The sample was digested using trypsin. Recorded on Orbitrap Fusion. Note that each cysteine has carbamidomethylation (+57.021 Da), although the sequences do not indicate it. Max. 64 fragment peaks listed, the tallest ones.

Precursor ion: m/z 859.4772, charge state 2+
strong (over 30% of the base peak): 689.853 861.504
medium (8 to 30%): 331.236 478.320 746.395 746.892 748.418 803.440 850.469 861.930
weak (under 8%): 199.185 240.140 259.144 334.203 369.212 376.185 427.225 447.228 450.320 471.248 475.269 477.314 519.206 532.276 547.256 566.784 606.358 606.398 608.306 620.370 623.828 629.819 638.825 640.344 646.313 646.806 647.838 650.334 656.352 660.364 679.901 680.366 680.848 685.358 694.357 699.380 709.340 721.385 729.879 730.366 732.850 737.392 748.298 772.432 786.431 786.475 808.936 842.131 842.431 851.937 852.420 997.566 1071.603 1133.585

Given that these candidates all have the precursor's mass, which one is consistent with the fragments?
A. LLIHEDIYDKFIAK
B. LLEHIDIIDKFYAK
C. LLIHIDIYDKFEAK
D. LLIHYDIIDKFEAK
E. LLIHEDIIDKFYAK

Candidate A. Matched fragment ions of the b and y series: 10 for A, 5 for B, 5 for C, 6 for D and 7 for E.

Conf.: 99%
Explained peaks:
m/z 331.236: y3 +IAK
m/z 606.398: y5 +KF
m/z 997.566: y8 +IYD
m/z 689.853: y11²⁺ +HED
m/z 746.395: y12²⁺ +I
m/z 477.314: b4
m/z 606.358: b5 +E
m/z 721.385: b6 +D
m/z 694.357: b11²⁺
m/z 786.431: b13²⁺ +IA
m/z 680.848: y11-H2O²⁺
m/z 737.392: y12-H2O²⁺
m/z 685.358: b11-H2O²⁺
m/z 850.469: p-H2O²⁺
m/z 746.892: y12²⁺+i